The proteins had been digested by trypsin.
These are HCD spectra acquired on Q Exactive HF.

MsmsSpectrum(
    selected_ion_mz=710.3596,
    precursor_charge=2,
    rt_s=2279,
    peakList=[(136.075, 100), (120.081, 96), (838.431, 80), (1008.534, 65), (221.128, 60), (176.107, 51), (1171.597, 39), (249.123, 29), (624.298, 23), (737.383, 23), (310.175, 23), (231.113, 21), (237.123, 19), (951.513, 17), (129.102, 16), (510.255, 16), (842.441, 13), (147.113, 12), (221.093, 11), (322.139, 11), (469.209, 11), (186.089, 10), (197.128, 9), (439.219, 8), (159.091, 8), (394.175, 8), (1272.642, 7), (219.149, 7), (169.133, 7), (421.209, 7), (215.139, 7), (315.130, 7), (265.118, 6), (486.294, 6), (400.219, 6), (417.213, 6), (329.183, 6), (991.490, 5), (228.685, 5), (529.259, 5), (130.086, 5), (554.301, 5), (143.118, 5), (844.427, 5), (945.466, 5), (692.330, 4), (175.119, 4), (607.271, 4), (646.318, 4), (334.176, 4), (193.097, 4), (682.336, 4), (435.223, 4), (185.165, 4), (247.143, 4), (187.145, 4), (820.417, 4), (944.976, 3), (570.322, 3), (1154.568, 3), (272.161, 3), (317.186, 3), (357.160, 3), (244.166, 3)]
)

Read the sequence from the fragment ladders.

Precursor m/z 710.3596, charge 2+, neutral mass 1418.705 Da.

From the C-terminus, the y series, with water plus one proton (19.018) as its origin:
y1 147.113: +128.095 = K
y2 310.175: +163.062 = Y
y3 439.219: +129.044 = E
y4 510.255: +71.036 = A
y5 624.298: +114.043 = N
y6 737.383: +113.085 = L/I
y7 838.431: +101.048 = T
y8 951.513: +113.082 = L/I
y9 1008.534: +57.021 = G
y10 1171.597: +163.063 = Y
y11 1272.642: +101.045 = T
Going from the last y ion to the whole peptide (MH+): 147.07 = F

b series, read from the N-terminus, beginning at a proton (1.007):
b2 249.123: +248.116 = perhaps F + T (order unknown)
b4 469.209: +220.086 = perhaps G + Y (order unknown)

The assignment is FTYGITLNAEYK, and calculation gives its mass as 1418.708 Da. Caveat: nothing in these steps tells L from I.

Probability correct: 99%
Ions assigned: imm. F (120.08), y(1)-H2O (129.10), y(1)-NH3 (130.09), imm. Y (136.08), y(1) (147.11), internal NA (186.09), internal IT-CO (187.15), internal YG-CO (193.10), internal IT-H2O (197.13), internal IT (215.14), internal YG (221.09), a(2) (221.13), b(2)-H2O (231.11), internal TY-CO (237.12), b(2) (249.12), internal TY (265.12), internal GIT (272.16), y(2) (310.18), internal NAE (315.13), internal TYG (322.14), internal TLN (329.18), internal YGI (334.18), b(3)-H2O (394.18), internal TLNA (400.22), y(3)-H2O (421.21), internal TYGI (435.22), y(3) (439.22), b(4) (469.21), y(4) (510.26), y(5)-NH3 (607.27), y(5) (624.30), y(6) (737.38), y(7)-H2O (820.42), y(7) (838.43), y(8) (951.51), y(9) (1008.53), y(10)-NH3 (1154.57), y(10) (1171.60), y(11) (1272.64)